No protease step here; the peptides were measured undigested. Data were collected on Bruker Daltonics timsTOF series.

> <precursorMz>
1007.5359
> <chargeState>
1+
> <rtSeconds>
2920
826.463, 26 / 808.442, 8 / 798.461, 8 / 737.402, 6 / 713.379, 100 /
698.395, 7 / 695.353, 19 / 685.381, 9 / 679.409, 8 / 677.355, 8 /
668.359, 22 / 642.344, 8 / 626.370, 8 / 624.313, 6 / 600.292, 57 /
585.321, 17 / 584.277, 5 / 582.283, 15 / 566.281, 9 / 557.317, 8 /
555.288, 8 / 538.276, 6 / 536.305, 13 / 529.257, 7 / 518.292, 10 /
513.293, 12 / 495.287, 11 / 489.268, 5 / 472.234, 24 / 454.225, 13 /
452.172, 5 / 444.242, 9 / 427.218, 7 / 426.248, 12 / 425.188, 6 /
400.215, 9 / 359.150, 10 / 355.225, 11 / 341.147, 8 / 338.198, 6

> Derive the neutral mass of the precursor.
With 1.00728 as the proton mass, (m/z − 1.00728) × 1 = 1006.529 Da.

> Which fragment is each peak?
536.31 (y4), 359.15 (b4), 472.23 (b5 +L), 600.29 (b6 +Q), 713.38 (b7 +L), 826.46 (b8 +L), 518.29 (y4-H2O), 341.15 (b4-H2O), 454.23 (b5-H2O), 582.28 (b6-H2O), 695.35 (b7-H2O), 808.44 (b8-H2O), 444.24 (a5), 685.38 (a7), 798.46 (a8), 355.23 (internal LQL), 400.22 (internal SALQ)

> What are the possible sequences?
{"AESALQLLY": 0.99}

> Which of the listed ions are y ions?
y4.

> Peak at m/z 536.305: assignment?
The ion at m/z 536.305 is y4, corresponding to the last 4 residues (QLLY), charge 1+.